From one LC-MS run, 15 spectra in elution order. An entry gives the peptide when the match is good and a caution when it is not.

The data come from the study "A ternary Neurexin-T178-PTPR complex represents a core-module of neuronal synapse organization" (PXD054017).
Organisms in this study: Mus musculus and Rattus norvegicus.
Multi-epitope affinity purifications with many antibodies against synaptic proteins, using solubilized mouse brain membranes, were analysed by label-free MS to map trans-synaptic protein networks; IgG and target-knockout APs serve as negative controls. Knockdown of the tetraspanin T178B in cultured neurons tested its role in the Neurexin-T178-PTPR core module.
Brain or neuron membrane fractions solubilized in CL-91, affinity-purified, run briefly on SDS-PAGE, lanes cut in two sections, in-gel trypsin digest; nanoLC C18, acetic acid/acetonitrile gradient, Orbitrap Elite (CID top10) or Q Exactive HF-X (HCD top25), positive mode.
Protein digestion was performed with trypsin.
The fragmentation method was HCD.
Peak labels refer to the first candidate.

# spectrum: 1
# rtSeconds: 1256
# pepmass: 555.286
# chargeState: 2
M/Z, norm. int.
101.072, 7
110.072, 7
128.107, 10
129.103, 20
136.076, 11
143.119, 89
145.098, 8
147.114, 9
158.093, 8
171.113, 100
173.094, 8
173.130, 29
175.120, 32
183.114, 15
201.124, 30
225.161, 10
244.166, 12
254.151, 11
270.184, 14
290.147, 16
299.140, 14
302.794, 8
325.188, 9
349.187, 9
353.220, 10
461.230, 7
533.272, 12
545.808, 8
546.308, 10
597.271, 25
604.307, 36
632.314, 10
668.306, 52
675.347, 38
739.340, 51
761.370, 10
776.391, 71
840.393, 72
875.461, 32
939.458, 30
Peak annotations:
  175.120 y1+ +R
  349.187 y3+ +SS
  597.271 y5+ +TM(+15.99)
  299.140 y5++
  668.306 y6+ +A
  739.340 y7+ +A
  840.393 y8+ +T
  939.458 y9+ +V
  171.113 b2+ +AV
  270.184 b3+ +V
  158.093 y1-NH3+
  533.272 y5-CH4SO+
  604.307 y6-CH4SO+
  675.347 y7-CH4SO+
  776.391 y8-CH4SO+
  875.461 y9-CH4SO+
  461.230 y9-H2O++
  353.220 b4-H2O+
  143.119 a2+
  145.098 internal TA-CO
  173.094 internal TA
  173.130 internal VT-CO
  183.114 internal VT-H2O
  201.124 internal VT
Peptide call: AVVTAATM(+15.99)SSR (confidence 99%)
Modifications: oxidation on M8; Backbone bonds with an ion: 7 of 10; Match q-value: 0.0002; Residues the ladder does not order: A1-V2, T7-M8

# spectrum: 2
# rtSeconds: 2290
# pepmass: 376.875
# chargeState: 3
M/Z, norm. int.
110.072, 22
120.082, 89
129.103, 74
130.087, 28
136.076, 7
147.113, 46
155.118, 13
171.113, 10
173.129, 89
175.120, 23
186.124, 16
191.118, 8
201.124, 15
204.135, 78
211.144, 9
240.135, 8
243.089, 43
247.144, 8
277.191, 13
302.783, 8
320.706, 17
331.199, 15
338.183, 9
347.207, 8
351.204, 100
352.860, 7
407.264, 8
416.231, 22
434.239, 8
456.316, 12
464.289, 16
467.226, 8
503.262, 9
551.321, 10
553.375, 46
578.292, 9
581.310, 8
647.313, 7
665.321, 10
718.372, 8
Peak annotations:
  147.113 y1+ +K
  204.135 y2+ +G
  351.204 y3+ +F
  464.289 y4+ +I
  551.321 y5+ +S
  347.207 b3+ +KFA
  434.239 b4+ +S
  578.292 b6+ +SG
  129.103 y1-H2O+
  130.087 y1-NH3+
  186.124 y2-H2O+
  416.231 b4-H2O+
  503.262 b5-H2O+
  647.313 b7-H2O+
  173.129 internal SI-CO
  201.124 internal SI
  120.082 immonium F
Peptide call: KFASSGSIFGK (confidence 99%)
Modifications: none; Backbone bonds with an ion: 7 of 10; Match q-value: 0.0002; Residues the ladder does not order: K1-A3, S5-G6

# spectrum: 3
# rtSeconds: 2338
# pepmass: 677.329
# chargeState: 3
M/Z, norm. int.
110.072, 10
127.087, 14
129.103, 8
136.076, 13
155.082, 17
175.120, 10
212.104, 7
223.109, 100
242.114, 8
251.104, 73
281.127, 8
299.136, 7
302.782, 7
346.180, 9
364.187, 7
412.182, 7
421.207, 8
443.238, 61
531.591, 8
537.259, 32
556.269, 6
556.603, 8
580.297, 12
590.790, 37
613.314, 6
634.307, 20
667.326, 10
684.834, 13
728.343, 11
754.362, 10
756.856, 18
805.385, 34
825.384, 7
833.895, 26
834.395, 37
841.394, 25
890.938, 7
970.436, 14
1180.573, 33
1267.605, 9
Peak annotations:
  175.120 y1+ +R
  346.180 y3+ +NG
  443.238 y4+ +P
  580.297 y5+ +H
  667.326 y6+ +S
  754.362 y7+ +S
  841.394 y8+ +S
  970.436 y9+ +E
  1180.573 y11+ +PL
  590.790 y11++
  1267.605 y12+ +S
  634.307 y12++
  684.834 y13++ +T
  728.343 y14++ +S
  756.856 y15++ +G
  805.385 y16++ +P
  833.895 y17++ +G
  556.269 y17+++
  251.104 b2+ +SY
  364.187 b3+ +L
  421.207 b4+ +G
  825.384 y17-NH3++
  223.109 a2+
  127.087 internal GP-CO
  155.082 internal GP
  212.104 internal PN
  242.114 internal PGS
  299.136 internal GPGS
  110.072 immonium H
  136.076 immonium Y
  556.603 y17+++ M+1
  834.395 y17++ M+1
Peptide call: SYLGPGSTSPLESSSHPNGR (confidence 99%)
Modifications: none; Backbone bonds with an ion: 16 of 19; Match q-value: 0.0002; Protein's organism: Rattus norvegicus; Residues the ladder does not order: S1-Y2, P10-L11, N18-G19

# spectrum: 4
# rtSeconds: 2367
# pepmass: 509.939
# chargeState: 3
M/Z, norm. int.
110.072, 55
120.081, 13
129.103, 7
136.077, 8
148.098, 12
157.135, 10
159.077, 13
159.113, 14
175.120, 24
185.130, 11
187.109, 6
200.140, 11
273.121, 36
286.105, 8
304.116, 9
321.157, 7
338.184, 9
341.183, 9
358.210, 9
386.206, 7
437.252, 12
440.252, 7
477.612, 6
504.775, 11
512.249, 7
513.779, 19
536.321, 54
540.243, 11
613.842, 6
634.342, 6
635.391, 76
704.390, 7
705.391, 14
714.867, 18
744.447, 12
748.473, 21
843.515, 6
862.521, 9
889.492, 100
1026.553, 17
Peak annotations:
  175.120 y1+ +R
  889.492 y7+
  1026.553 y8+ +H
  513.779 y8++
  613.842 y10++ +TV
  714.867 y12++ +SD
  187.109 b2+ +VS
  159.113 a2+
  286.105 internal SDT-H2O
  304.116 internal SDT
  338.184 internal TVH
  110.072 immonium H
  136.077 immonium Y
Peptide call: VSDTVHPNNYLIR (confidence 99%)
Modifications: none; Backbone bonds with an ion: 6 of 12; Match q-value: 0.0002; Protein's organism: Rattus norvegicus; Residues the ladder does not order: T4-V5, P7-I12

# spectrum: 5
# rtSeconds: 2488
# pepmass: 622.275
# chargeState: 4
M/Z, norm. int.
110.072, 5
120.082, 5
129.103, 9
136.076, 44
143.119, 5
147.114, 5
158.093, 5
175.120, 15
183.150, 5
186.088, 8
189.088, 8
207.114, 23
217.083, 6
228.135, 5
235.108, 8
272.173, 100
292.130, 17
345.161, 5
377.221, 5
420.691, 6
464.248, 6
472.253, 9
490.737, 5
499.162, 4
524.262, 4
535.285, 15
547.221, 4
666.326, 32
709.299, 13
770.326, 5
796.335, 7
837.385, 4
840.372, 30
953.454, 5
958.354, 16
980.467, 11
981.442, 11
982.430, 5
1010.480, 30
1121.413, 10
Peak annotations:
  175.120 y1+ +R
  272.173 y2+ +P
  524.262 y4+ +HD
  770.326 y6+ +MD
  980.467 y8+ +PI
  490.737 y8++
  217.083 b2+ +SE
  958.354 b9+
  1121.413 b10+ +Y
  158.093 y1-NH3+
  189.088 a2+
  186.088 internal NA
  228.135 internal IN
  499.162 internal MDHD
  709.299 internal PIMDHD
  110.072 immonium H
  136.076 immonium Y
Peptide call: SENSHSNSDYINASPIMDHDPR (confidence 90%)
Modifications: none; Backbone bonds with an ion: 8 of 21; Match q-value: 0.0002; Protein's organism: Rattus norvegicus; Residues the ladder does not order: S1-E2, N3-D9, I11-S14, P15-I16, M17-D18, H19-D20

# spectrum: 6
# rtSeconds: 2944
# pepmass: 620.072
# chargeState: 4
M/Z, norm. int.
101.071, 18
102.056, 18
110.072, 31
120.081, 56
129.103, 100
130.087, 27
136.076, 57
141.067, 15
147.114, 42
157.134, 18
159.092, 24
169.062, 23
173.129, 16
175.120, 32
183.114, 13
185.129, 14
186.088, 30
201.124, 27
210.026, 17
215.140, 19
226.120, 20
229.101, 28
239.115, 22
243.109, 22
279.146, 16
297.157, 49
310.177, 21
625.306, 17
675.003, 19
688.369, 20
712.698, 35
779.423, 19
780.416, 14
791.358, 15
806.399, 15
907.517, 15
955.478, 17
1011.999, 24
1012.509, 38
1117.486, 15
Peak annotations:
  147.114 y1+ +K
  310.177 y2+ +Y
  779.423 y6+
  907.517 y7+ +K
  1011.999 y16++
  675.003 y16+++
  712.698 y17+++ +L
  186.088 b2+ +AN
  243.109 b3+ +G
  129.103 y1-H2O+
  130.087 y1-NH3+
  169.062 b2-NH3+
  101.071 immonium Q
  102.056 immonium E
  136.076 immonium Y
  1012.509 y16++ M+1
Peptide call: ANGVLNTEDREEEIKQIEVYK (confidence 90%)
Modifications: none; Backbone bonds with an ion: 8 of 20; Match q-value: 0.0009; Residues the ladder does not order: A1-N2, N6-I14, Q16-V19

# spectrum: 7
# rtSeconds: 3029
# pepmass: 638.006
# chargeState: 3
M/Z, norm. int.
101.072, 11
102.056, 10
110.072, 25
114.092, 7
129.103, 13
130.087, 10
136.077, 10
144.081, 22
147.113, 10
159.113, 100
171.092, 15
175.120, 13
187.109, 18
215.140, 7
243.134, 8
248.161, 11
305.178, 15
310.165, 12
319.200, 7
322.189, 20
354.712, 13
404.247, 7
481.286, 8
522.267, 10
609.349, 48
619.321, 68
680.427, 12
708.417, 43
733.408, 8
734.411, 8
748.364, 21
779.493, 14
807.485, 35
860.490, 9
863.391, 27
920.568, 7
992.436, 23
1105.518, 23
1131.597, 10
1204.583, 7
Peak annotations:
  175.120 y1+ +R
  322.189 y2+ +F
  522.267 y4+ +AE
  619.321 y5+ +P
  310.165 y5++
  748.364 y6+ +E
  863.391 y7+ +D
  992.436 y8+ +E
  1105.518 y9+ +L
  1204.583 y10+ +V
  481.286 b4+
  609.349 b5+ +Q
  305.178 b5++
  708.417 b6+ +V
  354.712 b6++
  807.485 b7+ +V
  404.247 b7++
  920.568 b8+ +L
  779.493 a7+
  215.140 internal LE-CO
  243.134 internal LE
  101.072 immonium Q
  102.056 immonium E
Peptide call: RPINQVVLEDEPAEFR (confidence 99%)
Modifications: none; Backbone bonds with an ion: 11 of 15; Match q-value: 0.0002; Protein's organism: Rattus norvegicus; Residues the ladder does not order: R1-N4, A13-E14

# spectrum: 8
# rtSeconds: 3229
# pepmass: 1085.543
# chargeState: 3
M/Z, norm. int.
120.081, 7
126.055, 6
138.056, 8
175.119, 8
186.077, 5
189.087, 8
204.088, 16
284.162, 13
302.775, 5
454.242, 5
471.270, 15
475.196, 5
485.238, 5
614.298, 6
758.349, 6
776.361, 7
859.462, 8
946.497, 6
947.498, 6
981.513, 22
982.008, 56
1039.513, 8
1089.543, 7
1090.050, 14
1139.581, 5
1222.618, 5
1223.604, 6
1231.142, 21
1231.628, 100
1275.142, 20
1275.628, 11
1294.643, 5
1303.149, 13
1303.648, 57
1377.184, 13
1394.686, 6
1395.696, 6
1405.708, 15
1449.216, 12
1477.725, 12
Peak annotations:
  175.119 y1+ +R
  471.270 y4+ +PAQ
  859.462 y8+
  946.497 y9+ +S
  1394.686 y13+
  981.513 y18++
  1089.543 y20++ +TD
  1231.142 y23++ +PSV
  1303.149 y25++ +GS
  189.087 b2+ +TS
  454.242 y4-NH3+
  1222.618 y23-NH3++
  1294.643 y25-NH3++
  284.162 b3-H2O+
  485.238 b6-H2O+
  776.361 b9-H2O+
  120.081 immonium F
  947.498 y9+ M+1
  1090.050 y20++ M+1
  1395.696 y13+ M+1
Peptide call: TSLGSGFGSPSVTDSRPLNPSTYSSSTLPAQR (confidence 90%)
Modifications: none; Backbone bonds with an ion: 10 of 31; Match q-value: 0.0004; Protein's organism: Rattus norvegicus; Residues the ladder does not order: T1-S2, L3-F7, G8-S9, P10-V12, T13-D14, S15-N19, P20-Y23, S25-L28, P29-Q31

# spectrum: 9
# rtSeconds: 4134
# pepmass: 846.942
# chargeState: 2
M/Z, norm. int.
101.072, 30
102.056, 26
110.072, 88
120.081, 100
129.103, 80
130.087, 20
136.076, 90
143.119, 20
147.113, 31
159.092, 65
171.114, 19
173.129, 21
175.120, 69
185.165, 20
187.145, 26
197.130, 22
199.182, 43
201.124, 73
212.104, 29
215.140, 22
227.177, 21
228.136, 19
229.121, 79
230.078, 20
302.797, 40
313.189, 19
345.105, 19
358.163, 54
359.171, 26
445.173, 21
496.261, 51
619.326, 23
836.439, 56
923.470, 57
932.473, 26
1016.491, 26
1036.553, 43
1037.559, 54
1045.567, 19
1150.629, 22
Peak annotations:
  147.113 y1+ +K
  496.261 y3+ +WY
  836.439 y7+
  923.470 y8+ +S
  1036.553 y9+ +L
  229.121 b2+ +VE
  358.163 b3+ +E
  129.103 y1-H2O+
  130.087 y1-NH3+
  201.124 a2+
  445.173 internal EEW
  102.056 immonium E
  136.076 immonium Y
  159.092 immonium W
  1037.559 y9+ M+1
Peptide call: VEEWLLSPSGVWYK (confidence 99%)
Modifications: none; Backbone bonds with an ion: 7 of 13; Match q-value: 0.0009; Protein's organism: Rattus norvegicus; Residues the ladder does not order: V1-E2, W4-L5, P8-V11, W12-Y13

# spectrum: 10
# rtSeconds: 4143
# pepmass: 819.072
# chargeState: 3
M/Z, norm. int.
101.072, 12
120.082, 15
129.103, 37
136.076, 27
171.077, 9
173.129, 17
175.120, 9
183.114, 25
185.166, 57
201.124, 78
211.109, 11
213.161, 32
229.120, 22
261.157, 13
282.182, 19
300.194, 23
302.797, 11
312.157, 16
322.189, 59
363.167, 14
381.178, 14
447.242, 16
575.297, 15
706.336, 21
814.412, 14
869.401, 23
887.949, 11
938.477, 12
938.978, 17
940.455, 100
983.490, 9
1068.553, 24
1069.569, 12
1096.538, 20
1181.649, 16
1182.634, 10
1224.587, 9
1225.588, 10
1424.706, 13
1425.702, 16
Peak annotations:
  175.120 y1+ +R
  322.189 y2+ +F
  940.455 y8+
  1068.553 y9+ +K
  814.412 y14++
  887.949 y15++ +F
  938.477 y16++ +T
  229.120 b2+ +EV
  211.109 b2-H2O+
  312.157 b3-H2O+
  201.124 a2+
  120.082 immonium F
  136.076 immonium Y
  938.978 y16++ M+1
Peptide call: EVTSYTFSMDILKPGVSYDFR (confidence 90%)
Modifications: none; Backbone bonds with an ion: 8 of 20; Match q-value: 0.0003; Residues the ladder does not order: E1-V2, T3-Y5, S8-L12, P14-D19
Probably mixed in: LVSLQNLYMQWNK (2+), giving b2+ 213.161, y2+ 261.157, b3+ 300.194, y4+ 575.297, y5+ 706.336, y6+ 869.401, y8+ 1096.538, y9+ 1224.587, y11+ 1424.706

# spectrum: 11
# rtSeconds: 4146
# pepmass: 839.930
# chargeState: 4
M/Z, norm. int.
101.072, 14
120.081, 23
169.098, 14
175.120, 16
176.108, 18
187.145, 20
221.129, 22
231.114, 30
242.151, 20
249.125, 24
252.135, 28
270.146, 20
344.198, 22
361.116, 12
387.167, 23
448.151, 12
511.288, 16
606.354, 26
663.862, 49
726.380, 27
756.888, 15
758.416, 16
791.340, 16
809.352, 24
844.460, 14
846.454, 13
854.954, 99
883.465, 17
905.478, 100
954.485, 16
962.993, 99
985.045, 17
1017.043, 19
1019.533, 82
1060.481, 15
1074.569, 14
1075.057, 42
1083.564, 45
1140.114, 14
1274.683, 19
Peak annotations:
  175.120 y1+ +R
  663.862 y10++
  756.888 y12++ +AD
  854.954 y14++ +PV
  905.478 y15++ +T
  962.993 y16++ +D
  1019.533 y17++ +L
  1083.564 y18++ +Q
  1140.114 y19++ +L
  1274.683 y22++ +PAT
  249.125 b2+ +FT
  809.352 b7+
  954.485 y16-NH3++
  1074.569 y18-H2O++
  1075.057 y18-NH3++
  231.114 b2-H2O+
  344.198 b3-H2O+
  791.340 b7-H2O+
  1060.481 b10-H2O+
  221.129 a2+
  169.098 internal PA
  242.151 internal LQ
  252.135 internal PAT-H2O
  270.146 internal PAT
  448.151 internal SC(+57.02)AE
  511.288 internal PATLQ
  101.072 immonium Q
  120.081 immonium F
Peptide call: FTLSC(+57.02)AEPATLQLDTPVADDRWHMVLLTR (confidence 90%)
Modifications: carbamidomethylation on C5; Backbone bonds with an ion: 11 of 28; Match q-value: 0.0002; Residues the ladder does not order: F1-T2, L3-E7, P8-T10, P16-V17, A18-D19, D20-T28

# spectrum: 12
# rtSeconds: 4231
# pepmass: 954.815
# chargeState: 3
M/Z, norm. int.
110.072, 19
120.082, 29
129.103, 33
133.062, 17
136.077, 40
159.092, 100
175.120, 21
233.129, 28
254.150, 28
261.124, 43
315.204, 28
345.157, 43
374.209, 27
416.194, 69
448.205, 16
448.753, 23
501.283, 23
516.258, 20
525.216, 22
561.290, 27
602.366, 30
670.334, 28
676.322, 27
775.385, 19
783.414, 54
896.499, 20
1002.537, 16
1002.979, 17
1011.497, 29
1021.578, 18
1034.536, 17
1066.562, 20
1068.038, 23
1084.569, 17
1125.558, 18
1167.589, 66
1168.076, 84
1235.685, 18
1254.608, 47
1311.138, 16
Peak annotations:
  448.205 y4+
  561.290 y5+ +L
  676.322 y6+ +D
  775.385 y7+ +V
  1167.589 y20++
  345.157 b3+ +TGW
  416.194 b4+ +A
  129.103 y1-H2O+
  374.209 internal PYI
  516.258 internal PPSPH
  110.072 immonium H
  136.077 immonium Y
  159.092 immonium W
Peptide call: TGWALPPSPHPYINEWLQVDLGDEK (confidence 90%)
Modifications: none; Backbone bonds with an ion: 7 of 24; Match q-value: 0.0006; Protein's organism: Rattus norvegicus; Residues the ladder does not order: T1-W3, P6-Q18, G22-K25

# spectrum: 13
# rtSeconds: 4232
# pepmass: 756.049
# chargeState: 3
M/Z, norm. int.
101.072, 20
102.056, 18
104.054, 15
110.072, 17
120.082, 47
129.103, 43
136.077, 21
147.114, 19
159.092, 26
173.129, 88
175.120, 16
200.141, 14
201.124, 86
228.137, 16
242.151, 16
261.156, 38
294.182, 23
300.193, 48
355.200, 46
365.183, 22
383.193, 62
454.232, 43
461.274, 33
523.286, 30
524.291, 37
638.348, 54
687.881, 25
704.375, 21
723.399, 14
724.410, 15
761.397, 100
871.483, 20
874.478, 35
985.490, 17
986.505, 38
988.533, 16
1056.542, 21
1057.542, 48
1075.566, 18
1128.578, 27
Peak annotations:
  147.114 y1+ +K
  261.156 y2+ +N
  461.274 y4+ +SL
  704.375 y6+ +GW
  761.397 y7+ +G
  988.533 y9+ +NL
  1075.566 y10+ +S
  201.124 b2+ +TV
  300.193 b3+ +V
  874.478 b8+
  129.103 y1-H2O+
  1057.542 y10-H2O+
  1128.578 y11-H2O+
  173.129 a2+
  200.141 internal NL-CO
  228.137 internal NL
  242.151 internal LQ
  101.072 immonium Q
  102.056 immonium E
  104.054 immonium M
  120.082 immonium F
  159.092 immonium W
Peptide call: TVVLQGFEMDASNLGGWSLNK (confidence 99%)
Modifications: none; Backbone bonds with an ion: 10 of 20; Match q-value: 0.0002; Residues the ladder does not order: T1-V2, L4-E8, M9-A11, N13-L14, G16-W17, S18-L19

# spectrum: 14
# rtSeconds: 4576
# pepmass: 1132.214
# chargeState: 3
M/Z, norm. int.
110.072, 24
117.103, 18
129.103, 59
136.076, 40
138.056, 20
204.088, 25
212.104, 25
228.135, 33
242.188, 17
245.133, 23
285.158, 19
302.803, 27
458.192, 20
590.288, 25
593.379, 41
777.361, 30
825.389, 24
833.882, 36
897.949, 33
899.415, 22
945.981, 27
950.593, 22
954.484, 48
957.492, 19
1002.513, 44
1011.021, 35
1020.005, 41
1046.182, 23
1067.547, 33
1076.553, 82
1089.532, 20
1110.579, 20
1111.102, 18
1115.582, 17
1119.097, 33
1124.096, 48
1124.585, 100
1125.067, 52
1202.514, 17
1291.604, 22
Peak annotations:
  590.288 y4+
  1002.513 y8+
  1089.532 y9+ +S
  1291.604 y11+ +SD
  228.135 b2+ +VQ
  285.158 b3+ +G
  110.072 immonium H
  136.076 immonium Y
Peptide call: VQGYDGYFVLSVEQYLELSDSANNIHFMR (confidence 60%); none of these (confidence 40%)

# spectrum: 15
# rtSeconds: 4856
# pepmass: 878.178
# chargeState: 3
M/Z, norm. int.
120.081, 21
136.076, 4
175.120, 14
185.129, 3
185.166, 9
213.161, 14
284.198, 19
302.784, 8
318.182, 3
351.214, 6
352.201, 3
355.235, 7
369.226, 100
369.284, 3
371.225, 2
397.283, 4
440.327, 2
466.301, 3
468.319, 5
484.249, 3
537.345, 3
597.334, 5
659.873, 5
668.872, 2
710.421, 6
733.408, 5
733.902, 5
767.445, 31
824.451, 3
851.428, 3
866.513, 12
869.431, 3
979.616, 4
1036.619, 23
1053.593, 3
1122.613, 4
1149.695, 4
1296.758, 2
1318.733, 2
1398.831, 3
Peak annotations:
  175.120 y1+ +R
  369.226 y3+ +PP
  484.249 y4+ +D
  597.334 y5+ +I
  710.421 y6+ +I
  767.445 y7+ +G
  866.513 y8+ +V
  1036.619 y10+ +GL
  1149.695 y11+ +L
  1296.758 y12+ +F
  213.161 b2+ +VL
  284.198 b3+ +A
  397.283 b4+ +L
  468.319 b5+ +A
  824.451 b9+
  1122.613 b12+ +LGQ
  351.214 y3-H2O+
  352.201 y3-NH3+
  537.345 b6-H2O+
  1318.733 b14-H2O+
  185.166 a2+
  440.327 a5+
  185.129 internal LA
  318.182 internal FLG
  120.081 immonium F
Peptide call: VLALASGPDLGQLTFLGLVGIIDPPR (confidence 99%)
Modifications: none; Backbone bonds with an ion: 16 of 25; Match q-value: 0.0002; Protein's organism: Rattus norvegicus; Residues the ladder does not order: V1-L2, S6-D9, L10-Q12, L13-T14, G17-L18